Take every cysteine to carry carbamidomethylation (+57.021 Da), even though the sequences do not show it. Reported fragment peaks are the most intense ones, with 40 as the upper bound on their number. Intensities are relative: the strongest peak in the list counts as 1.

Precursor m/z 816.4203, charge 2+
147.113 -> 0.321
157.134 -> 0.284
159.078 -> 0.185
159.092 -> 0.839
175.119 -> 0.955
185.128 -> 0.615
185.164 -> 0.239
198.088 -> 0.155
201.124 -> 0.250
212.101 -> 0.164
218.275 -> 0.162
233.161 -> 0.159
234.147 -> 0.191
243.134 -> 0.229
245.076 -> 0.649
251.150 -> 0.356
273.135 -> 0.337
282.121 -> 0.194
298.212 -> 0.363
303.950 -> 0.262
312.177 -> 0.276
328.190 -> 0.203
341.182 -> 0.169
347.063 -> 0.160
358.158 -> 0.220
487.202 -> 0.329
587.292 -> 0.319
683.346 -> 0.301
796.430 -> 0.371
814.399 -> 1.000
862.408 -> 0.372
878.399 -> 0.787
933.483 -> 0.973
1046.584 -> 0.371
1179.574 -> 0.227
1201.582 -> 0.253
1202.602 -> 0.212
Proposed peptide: DELEVIHLIEEHR
Match probability: 99%
Formula: C71H114N20O24 | Calculated monoisotopic mass: 1630.8315 Da | Precursor mass error: -3.3 ppm | Explained intensity: 30% | Neutral mass: 1630.826 Da | Stretches of unproven order: D1-E2, V5-I6, I9-E11
Ions assigned:
mz,ion
175.119,y1
312.177,y2
683.346,y5
796.430,y6
933.483,y7
245.076,b2
358.158,b3
487.202,b4

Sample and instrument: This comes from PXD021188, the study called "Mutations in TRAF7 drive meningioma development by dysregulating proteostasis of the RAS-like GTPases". The sample was sourced from Homo sapiens. The study asks how loss of the E3 ubiquitin ligase TRAF7, mutated in meningioma, rewires the proteome of primary meningeal cells. These shotgun proteome runs likely compare TRAF7 knockdown (shTRAF7) with GFP control knockdown (shGFP), in triplicate. The sample: material: primary meningeal cells; extract: tryptic digest, total proteome. Enzyme used for proteolysis: trypsin. Spectra from Q Exactive HF.